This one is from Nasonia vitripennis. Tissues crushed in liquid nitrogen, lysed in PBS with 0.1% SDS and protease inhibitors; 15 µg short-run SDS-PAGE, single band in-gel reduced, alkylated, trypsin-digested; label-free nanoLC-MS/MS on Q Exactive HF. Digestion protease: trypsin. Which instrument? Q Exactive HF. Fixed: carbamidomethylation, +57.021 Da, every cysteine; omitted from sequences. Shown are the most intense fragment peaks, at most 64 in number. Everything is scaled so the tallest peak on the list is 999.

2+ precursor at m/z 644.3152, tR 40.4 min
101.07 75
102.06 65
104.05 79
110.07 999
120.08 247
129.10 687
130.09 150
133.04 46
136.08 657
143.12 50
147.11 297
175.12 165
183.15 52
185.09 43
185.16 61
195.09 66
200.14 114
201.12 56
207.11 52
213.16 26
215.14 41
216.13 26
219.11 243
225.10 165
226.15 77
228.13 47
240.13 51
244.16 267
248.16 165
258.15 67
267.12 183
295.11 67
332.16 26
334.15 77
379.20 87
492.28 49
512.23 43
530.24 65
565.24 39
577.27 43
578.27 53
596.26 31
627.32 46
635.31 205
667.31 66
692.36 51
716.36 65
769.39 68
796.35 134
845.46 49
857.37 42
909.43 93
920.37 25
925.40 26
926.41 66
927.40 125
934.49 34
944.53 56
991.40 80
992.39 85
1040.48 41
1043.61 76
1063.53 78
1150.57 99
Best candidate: HSEELAEIMTK
Conf.: high
Close rivals: none found
Calculated monoisotopic mass: 1286.6177 Da | Error: -1.4 ppm | Explained intensity: 49% | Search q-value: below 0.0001 | Source protein: Aldehyde dehydrogenase domain-containing protein (100117954, A0A7M7TBB3) | Location: 103-113 | Species: Nasonia vitripennis | Precursor neutral mass: 1286.616 Da | Order not shown by the fragments: E4-L5
Fragment annotation:
101.07 75 unknown
102.06 65 Imm-E
104.05 79 Imm-M
110.07 999 Imm-H
120.08 247 unknown
129.10 687 y1-H2O
130.09 150 y1-NH3
133.04 46 unknown
136.08 657 unknown
143.12 50 unknown
147.11 297 y1
175.12 165 unknown
183.15 52 unknown
185.09 43 unknown
185.16 61 unknown
195.09 66 unknown
200.14 114 unknown
201.12 56 unknown
207.11 52 unknown
213.16 26 unknown
215.14 41 unknown
216.13 26 unknown
219.11 243 unknown
225.10 165 b2
226.15 77 unknown
228.13 47 unknown
240.13 51 unknown
244.16 267 unknown
248.16 165 y2
258.15 67 unknown
267.12 183 unknown
295.11 67 unknown
332.16 26 unknown
334.15 77 b6++
379.20 87 y3
492.28 49 y4
512.23 43 unknown
530.24 65 unknown
565.24 39 unknown
577.27 43 unknown
578.27 53 unknown
596.26 31 b5
627.32 46 unknown
635.31 205 p-H2O++
667.31 66 b6
692.36 51 y6
716.36 65 unknown
769.39 68 unknown
796.35 134 b7
845.46 49 unknown
857.37 42 unknown
909.43 93 b8
920.37 25 unknown
925.40 26 unknown
926.41 66 unknown
927.40 125 unknown
934.49 34 y8
944.53 56 unknown
991.40 80 unknown
992.39 85 unknown
1040.48 41 b9
1043.61 76 unknown
1063.53 78 y9
1150.57 99 y10